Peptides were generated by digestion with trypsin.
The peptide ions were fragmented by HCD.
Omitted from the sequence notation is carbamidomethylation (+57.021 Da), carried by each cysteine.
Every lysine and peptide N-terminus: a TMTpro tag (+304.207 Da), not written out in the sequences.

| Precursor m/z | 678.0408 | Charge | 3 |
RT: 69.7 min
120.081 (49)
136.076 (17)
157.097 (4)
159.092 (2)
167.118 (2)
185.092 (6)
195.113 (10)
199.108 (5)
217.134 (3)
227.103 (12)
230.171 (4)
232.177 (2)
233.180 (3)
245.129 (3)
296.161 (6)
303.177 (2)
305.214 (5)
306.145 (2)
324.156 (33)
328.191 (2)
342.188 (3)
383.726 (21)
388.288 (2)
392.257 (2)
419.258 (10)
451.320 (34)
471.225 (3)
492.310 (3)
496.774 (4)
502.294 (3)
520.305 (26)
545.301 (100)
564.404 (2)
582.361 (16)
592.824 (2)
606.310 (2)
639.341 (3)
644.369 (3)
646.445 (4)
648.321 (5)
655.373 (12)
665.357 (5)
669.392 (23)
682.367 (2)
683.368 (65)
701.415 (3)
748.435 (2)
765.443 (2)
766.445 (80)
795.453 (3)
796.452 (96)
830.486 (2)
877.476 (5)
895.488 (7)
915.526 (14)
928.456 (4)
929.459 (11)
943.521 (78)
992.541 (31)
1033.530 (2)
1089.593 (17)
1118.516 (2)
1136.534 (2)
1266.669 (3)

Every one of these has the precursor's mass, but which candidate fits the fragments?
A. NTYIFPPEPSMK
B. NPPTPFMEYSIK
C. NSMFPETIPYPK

Candidate A: NTYIFPPEPSMK.

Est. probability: 99%
Peak assignments: imm. F (120.081); imm. Y (136.076); internal-PS-CO (157.097); internal-PP-CO (167.118); internal-PS (185.092); internal-PP (195.113); internal-PE-CO (199.108); internal-FP-CO (217.134); internal-PE (227.103); internal-FP (245.129); whole tag (305.214); internal-PPE-H2O (306.145); internal-PPE (324.156); y4++ (383.726); b1 (419.258); y1 (451.320); internal-FPPE (471.225); a2 (492.310); y6++ (496.774); b2-H2O (502.294); b2 (520.305); y7++ (545.301); y2 (582.361); a3 (655.373); b3-H2O (665.357); y3 (669.392); b3 (683.368); y4-H2O (748.435); y4 (766.445); b4 (796.452); y5-H2O (877.476); y5 (895.488); a5 (915.526); b5 (943.521); y6 (992.541); y7 (1089.593); b8 (1266.669)